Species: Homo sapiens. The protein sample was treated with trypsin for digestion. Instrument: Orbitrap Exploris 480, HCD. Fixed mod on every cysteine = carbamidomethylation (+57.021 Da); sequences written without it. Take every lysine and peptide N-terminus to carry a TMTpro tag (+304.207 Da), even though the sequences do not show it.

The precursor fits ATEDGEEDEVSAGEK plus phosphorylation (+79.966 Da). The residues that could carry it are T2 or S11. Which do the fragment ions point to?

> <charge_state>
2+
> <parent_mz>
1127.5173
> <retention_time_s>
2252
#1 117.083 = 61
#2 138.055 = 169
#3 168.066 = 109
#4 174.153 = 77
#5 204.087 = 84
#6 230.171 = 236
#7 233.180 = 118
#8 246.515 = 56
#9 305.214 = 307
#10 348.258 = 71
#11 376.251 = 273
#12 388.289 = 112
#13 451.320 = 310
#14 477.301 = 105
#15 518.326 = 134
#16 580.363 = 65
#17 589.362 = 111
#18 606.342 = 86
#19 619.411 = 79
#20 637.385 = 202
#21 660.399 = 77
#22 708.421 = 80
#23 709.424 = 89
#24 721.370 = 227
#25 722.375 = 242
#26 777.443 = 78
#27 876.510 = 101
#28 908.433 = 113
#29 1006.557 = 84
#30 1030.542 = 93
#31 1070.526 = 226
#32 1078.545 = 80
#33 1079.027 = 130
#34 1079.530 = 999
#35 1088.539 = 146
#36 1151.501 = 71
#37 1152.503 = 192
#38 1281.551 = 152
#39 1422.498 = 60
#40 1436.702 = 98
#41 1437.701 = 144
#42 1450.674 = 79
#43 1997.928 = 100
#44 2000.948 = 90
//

Looking at b2 at 477.301, b3 at 606.342 and b4 at 721.370, the match is with S11, not with T2. The position is S11, as in ATEDGEEDEVS[Phospho]AGEK.

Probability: 0.99
Annotated peaks: 305.214 -> tag ion; 348.258 -> a1; 376.251 -> b1; 451.320 -> y1; 477.301 -> b2; 580.363 -> y2; 606.342 -> b3; 637.385 -> y3; 708.421 -> y4; 721.370 -> b4; 777.443 -> y5-98; 876.510 -> y6-98; 1151.501 -> b8